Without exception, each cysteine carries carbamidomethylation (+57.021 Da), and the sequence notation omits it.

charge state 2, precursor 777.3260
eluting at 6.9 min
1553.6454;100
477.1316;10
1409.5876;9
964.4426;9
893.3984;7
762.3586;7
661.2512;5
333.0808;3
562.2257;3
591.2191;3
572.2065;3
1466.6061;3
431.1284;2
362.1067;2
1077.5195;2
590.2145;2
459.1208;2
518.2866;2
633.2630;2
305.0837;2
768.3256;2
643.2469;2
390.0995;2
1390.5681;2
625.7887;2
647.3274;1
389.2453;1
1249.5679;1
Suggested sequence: SGCGDIAMDEENKK - confident
Chemical formula: C60H100N18O26S2
Theoretical neutral mass: 1552.6498 Da
Backbone bonds with an ion: 11 of 13
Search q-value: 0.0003
Measured neutral mass: 1552.637 Da
Termini: one end was not made by the enzyme
Order not fixed by the main ion series: N12-K14
Labelled peaks: 305.0837 [b(3)] | 333.0808 [int. CGD] | 362.1067 [b(4)] | 389.2453 [y(3)] | 390.0995 [int. GCGD] | 459.1208 [b(5)-H2O] | 477.1316 [b(5)] | 518.2866 [y(4)] | 562.2257 [a(6)] | 572.2065 [b(6)-H2O] | 590.2145 [b(6)] | 643.2469 [b(7)-H2O] | 647.3274 [y(5)] | 661.2512 [b(7)] | 762.3586 [y(6)] | 768.3256 [precursor-H2O++] | 893.3984 [y(7)] | 964.4426 [y(8)] | 1077.5195 [y(9)] | 1249.5679 [y(11)] | 1409.5876 [y(12)] | 1466.6061 [y(13)] | 1553.6454 [precursor]

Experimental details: Digestion enzyme: trypsin.